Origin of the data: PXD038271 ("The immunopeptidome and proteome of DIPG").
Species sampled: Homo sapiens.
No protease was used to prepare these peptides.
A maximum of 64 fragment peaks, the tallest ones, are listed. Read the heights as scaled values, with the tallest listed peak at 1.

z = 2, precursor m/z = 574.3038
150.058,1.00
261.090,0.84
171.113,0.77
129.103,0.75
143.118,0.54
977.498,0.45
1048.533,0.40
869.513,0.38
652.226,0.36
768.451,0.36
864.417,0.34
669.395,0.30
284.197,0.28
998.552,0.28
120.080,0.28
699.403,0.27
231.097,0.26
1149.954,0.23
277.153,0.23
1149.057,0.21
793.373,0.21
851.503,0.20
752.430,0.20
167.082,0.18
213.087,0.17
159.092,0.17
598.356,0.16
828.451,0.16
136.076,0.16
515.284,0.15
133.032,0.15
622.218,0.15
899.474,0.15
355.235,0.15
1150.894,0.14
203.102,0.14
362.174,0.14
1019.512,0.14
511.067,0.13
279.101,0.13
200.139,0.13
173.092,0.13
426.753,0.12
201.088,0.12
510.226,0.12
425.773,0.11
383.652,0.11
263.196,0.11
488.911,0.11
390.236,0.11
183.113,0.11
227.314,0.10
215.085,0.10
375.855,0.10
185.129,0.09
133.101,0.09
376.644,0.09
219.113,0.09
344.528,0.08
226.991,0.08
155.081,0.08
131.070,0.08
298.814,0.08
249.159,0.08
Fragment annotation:
| m/z | ion |
|---|---|
| 150.06 | y1 |
| 279.10 | y2 |
| 793.37 | y7 |
| 864.42 | y8 |
| 977.50 | y9 |
| 1048.53 | y10 |
| 171.11 | b2 |
| 284.20 | b3 |
| 355.24 | b4 |
| 669.40 | b7 |
| 869.51 | b9 |
| 998.55 | b10 |
| 261.09 | y2-H2O |
| 851.50 | b9-H2O |
| 143.12 | a2 |
| 185.13 | internal-AL |
| 200.14 | internal-AK |
| 203.10 | internal-TE-CO |
| 213.09 | internal-TE-H2O |
| 231.10 | internal-TE |
Suggested sequence: VALAKGEVTEM
Probability correct: 99%
Modified residues: none | Chemical formula: C49H86N12O17S | Calculated monoisotopic mass: 1146.5955 Da | Matched intensity: 50% | Protein: Signal peptide peptidase (HM13, Q8TCT9) | Residues: 333-343